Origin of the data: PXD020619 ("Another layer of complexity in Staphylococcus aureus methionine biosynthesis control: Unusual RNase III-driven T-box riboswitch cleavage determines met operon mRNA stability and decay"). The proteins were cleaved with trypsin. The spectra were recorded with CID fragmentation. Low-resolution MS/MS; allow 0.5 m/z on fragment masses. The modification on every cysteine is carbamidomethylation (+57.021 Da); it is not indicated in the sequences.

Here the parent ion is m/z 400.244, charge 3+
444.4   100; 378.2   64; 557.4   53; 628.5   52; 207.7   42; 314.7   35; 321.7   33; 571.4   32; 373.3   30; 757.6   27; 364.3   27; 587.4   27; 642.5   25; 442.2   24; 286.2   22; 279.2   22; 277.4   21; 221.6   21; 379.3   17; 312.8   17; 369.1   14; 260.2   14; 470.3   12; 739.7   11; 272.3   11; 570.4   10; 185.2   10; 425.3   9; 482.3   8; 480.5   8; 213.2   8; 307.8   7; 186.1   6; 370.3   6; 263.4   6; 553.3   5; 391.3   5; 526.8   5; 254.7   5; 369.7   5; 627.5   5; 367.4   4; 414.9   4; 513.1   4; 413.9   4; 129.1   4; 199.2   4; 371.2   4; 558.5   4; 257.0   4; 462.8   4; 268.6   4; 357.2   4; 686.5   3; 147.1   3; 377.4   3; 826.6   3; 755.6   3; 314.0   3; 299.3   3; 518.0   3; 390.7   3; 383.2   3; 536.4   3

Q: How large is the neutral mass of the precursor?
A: 1197.710 Da, the result of (m/z minus 1.00728) times 3.

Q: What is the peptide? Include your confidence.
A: GKNAAEAIAILK
Probability correct: 0.99

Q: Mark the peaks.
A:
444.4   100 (y4+); 378.2   64 (b8++); 557.4   53 (y5+); 628.5   52 (y6+); 207.7   42 (?); 314.7   35 (y6++); 321.7   33 (b7++); 571.4   32 (b6+ or y11++); 373.3   30 (y3+); 757.6   27 (y7+); 364.3   27 (?); 587.4   27 (?); 642.5   25 (b7+); 442.2   24 (b5+); 286.2   22 (b6++); 279.2   22 (y5++); 277.4   21 (b6-H2O++); 221.6   21 (b5++); 379.3   17 (?); 312.8   17 (b7-H2O++); 369.1   14 (?); 260.2   14 (y2+); 470.3   12 (b10++); 739.7   11 (?); 272.3   11 (a3+); 570.4   10 (?); 185.2   10 (?); 425.3   9 (b5-NH3+); 482.3   8 (?); 480.5   8 (?); 213.2   8 (?); 307.8   7 (?); 186.1   6 (?); 370.3   6 (?); 263.4   6 (?); 553.3   5 (b6-H2O+); 391.3   5 (?); 526.8   5 (?); 254.7   5 (?); 369.7   5 (?); 627.5   5 (?); 367.4   4 (?); 414.9   4 (y8++); 513.1   4 (?); 413.9   4 (b9++); 129.1   4 (y1-H2O+); 199.2   4 (?); 371.2   4 (?); 558.5   4 (y5+ isotope); 257.0   4 (?); 462.8   4 (?); 268.6   4 (?); 357.2   4 (?); 686.5   3 (?); 147.1   3 (y1+); 377.4   3 (?); 826.6   3 (b9+); 755.6   3 (?); 314.0   3 (?); 299.3   3 (?); 518.0   3 (?); 390.7   3 (?); 383.2   3 (?); 536.4   3 (?)

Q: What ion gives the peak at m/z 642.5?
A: At m/z 642.5 the ion is b7+, which denotes the first 7 residues (GKNAAEA), charge 1+.

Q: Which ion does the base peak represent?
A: Ion y4+ is the peak at m/z 444.4: the last 4 residues (AILK), charge 1+.

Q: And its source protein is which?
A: Large ribosomal subunit protein uL22 (rplV, A6QJ87), residues 26 to 37.